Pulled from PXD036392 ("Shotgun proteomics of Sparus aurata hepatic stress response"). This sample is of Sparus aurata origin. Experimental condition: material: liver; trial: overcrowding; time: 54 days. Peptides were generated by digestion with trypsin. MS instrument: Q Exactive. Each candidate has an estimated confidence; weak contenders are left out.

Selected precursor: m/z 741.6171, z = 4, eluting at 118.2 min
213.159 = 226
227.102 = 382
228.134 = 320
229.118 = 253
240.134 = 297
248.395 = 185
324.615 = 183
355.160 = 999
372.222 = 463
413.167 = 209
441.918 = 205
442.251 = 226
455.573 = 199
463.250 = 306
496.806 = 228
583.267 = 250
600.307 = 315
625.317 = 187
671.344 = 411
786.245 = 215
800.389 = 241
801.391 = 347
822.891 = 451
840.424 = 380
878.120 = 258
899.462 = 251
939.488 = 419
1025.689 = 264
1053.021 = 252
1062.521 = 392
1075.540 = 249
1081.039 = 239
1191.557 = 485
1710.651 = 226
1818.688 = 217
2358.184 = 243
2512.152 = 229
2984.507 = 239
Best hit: LVGSLYQEANIMPEQVEYVEAHGTGTK, probability 0.90
Modified residues: none
Backbone bonds with an ion: 10 of 26
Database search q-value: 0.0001
Stretches of unproven order: L1-V2, G3-N10, I11-M12, P13-V16, G23-K27
Labelled peaks: b2 213.159; internal PEQ 355.160; y5 463.250; internal PEQVE 583.267; y6 600.307; y7 671.344; y8 800.389; y15^2 822.891; y9 899.462; y10 1062.521; b10 1075.540; y11 1191.557